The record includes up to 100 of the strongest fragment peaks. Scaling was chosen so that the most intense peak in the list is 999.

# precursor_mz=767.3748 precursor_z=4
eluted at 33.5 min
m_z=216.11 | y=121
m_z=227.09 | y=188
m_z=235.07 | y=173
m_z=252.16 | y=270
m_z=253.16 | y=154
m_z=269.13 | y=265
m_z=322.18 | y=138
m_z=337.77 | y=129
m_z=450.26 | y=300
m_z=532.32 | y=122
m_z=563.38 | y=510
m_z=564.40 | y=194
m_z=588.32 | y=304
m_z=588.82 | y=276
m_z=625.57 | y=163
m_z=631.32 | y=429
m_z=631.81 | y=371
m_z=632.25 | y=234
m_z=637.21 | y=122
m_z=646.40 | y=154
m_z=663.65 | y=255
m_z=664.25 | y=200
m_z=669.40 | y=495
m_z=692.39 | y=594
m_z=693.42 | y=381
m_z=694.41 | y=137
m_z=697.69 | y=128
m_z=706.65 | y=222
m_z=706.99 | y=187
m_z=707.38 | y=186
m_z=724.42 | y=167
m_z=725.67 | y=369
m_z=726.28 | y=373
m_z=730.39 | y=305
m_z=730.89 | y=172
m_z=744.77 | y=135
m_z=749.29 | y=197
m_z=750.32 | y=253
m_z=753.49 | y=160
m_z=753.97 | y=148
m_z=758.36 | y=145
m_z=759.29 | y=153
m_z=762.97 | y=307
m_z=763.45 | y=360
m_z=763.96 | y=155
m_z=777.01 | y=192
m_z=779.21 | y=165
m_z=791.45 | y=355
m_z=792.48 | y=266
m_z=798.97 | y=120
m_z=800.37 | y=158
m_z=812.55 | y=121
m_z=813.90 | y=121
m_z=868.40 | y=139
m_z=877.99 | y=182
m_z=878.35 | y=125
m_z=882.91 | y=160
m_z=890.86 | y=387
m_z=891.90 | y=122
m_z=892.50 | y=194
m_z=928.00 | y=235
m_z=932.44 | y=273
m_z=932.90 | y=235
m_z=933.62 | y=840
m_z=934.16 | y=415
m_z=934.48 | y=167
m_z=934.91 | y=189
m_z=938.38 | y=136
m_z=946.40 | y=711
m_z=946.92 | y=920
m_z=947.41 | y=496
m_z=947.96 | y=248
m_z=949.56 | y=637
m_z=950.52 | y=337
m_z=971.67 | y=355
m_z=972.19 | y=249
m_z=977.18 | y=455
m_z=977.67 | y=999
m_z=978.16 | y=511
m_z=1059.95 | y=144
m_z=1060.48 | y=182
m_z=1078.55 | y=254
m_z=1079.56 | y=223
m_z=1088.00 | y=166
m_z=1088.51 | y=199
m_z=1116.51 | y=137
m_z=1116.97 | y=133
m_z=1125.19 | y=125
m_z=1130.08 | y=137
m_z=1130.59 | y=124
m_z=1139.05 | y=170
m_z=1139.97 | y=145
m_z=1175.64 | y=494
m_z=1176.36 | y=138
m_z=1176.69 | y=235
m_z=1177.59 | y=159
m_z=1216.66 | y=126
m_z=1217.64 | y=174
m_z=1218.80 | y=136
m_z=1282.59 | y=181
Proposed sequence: HMEMYADRESRGSVLEPEGTVEIKFR - 99%
Elemental formula: C131H208N38O43S2
Explained intensity: 33%
Cleavages seen: 12 of 25
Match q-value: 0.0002
Protein match: Acetyl-CoA carboxylase 1 (ACACA, Q13085)
Residues: 2104-2129
Protein's organism: Homo sapiens
Order not fixed by the main ion series: E3-D7, R8-E16, F25-R26
Peak labels:
- b2, 269.13
- y2, 322.18
- y3, 450.26
- y4, 563.38
- y4 isotope, 564.40
- y10^2+ or b15^3+, 588.32
- b16^3+, 631.32
- y5, 692.39
- b19^3+, 725.67
- y19^3+, 730.39
- precursor-18^4+, 762.97
- y6, 791.45
- b7, 878.35
- y7, 892.50
- y24^3+, 933.62
- b16^2+, 946.92
- y8, 949.56
- y8 isotope, 950.52
- y25^3+, 977.18
- b18^2+, 1059.95
- y9, 1078.55
- b19^2+, 1088.00
- y10, 1175.64

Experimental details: Organism(s): Homo sapiens. Experimental condition: strain: HEK293A; material: cells; genotype: co-transfected NTD-RRP1B and CTD-PP1g split TurboID; treatment: biotin labeling; time: 4 h biotin labeling; extract: streptavidin affinity purification, on-bead digestion. The proteins had been digested by trypsin. How were the spectra acquired? On LTQ Orbitrap, using HCD. Low-resolution MS/MS; allow 0.5 m/z on fragment masses.